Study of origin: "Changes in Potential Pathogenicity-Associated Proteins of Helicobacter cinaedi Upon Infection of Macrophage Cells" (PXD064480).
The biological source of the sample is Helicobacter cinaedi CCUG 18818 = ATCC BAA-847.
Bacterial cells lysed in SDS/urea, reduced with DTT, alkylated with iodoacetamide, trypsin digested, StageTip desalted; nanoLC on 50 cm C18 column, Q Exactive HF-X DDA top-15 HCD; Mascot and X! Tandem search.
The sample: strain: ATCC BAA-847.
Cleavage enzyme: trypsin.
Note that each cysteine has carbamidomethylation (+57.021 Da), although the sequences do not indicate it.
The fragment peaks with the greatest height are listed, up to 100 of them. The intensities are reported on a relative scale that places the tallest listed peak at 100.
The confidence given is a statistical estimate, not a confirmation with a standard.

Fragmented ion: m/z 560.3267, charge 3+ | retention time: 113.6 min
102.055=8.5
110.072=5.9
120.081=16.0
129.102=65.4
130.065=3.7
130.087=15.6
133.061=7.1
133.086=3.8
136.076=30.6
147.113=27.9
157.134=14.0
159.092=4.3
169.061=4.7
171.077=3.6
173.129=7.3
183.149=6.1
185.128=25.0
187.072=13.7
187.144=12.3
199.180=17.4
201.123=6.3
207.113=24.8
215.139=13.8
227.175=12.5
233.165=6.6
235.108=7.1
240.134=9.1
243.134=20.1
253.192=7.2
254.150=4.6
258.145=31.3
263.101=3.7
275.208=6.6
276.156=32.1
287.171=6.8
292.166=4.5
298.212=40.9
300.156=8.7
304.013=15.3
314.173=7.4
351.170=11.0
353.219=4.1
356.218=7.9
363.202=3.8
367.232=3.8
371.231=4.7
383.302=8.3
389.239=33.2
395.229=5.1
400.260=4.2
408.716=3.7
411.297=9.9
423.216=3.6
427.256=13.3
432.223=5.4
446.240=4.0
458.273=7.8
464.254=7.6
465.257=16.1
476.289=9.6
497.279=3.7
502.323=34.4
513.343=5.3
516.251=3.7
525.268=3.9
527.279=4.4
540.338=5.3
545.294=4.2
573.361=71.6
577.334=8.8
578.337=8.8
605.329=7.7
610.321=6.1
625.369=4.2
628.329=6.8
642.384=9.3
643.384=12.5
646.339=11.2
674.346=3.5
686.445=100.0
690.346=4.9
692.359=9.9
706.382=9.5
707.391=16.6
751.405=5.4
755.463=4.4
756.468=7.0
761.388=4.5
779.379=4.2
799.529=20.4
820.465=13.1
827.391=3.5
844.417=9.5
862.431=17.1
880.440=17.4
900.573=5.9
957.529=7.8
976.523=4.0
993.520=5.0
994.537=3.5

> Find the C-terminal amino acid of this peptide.
Lysine, i.e. K.

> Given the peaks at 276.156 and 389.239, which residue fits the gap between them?
They sit 113.083 apart, and that matches leucine or isoleucine (L/I) (residue mass 113.084).

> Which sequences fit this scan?
AYKLESSTILALLEK (99%)

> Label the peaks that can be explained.
102.055 (immonium E), 129.102 (y1-H2O), 130.087 (y1-NH3), 136.076 (immonium Y), 147.113 (y1), 157.134 (internal-LA-CO), 185.128 (internal-LA), 187.144 (internal-TI-CO), 199.180 (internal-IL-CO), 207.113 (a2), 215.139 (internal-TI), 227.175 (internal-IL), 235.108 (b2), 243.134 (internal-LE), 258.145 (y2-H2O), 276.156 (y2), 292.166 (internal-YK), 298.212 (internal-ILA), 356.218 (internal-LLE), 363.202 (b3), 371.231 (y3-H2O), 389.239 (y3), 411.297 (internal-ILAL), 427.256 (internal-ALLE), 458.273 (b4-H2O), 476.289 (b4), 502.323 (y4), 545.294 (b10-NH3++), 573.361 (y5), 605.329 (b5), 674.346 (b6-H2O), 686.445 (y6), 692.359 (b6), 761.388 (b7-H2O), 799.529 (y7), 862.431 (b8-H2O), 880.440 (b8), 900.573 (y8), 993.520 (b9)
Apparently also in the isolation window: EGLLELLGM(ox)K/2 at m/z 559.81, with 187.072 (b2), 300.156 (b3), 351.170 (y3), 464.254 (y4), 577.334 (y5), 706.382 (y6)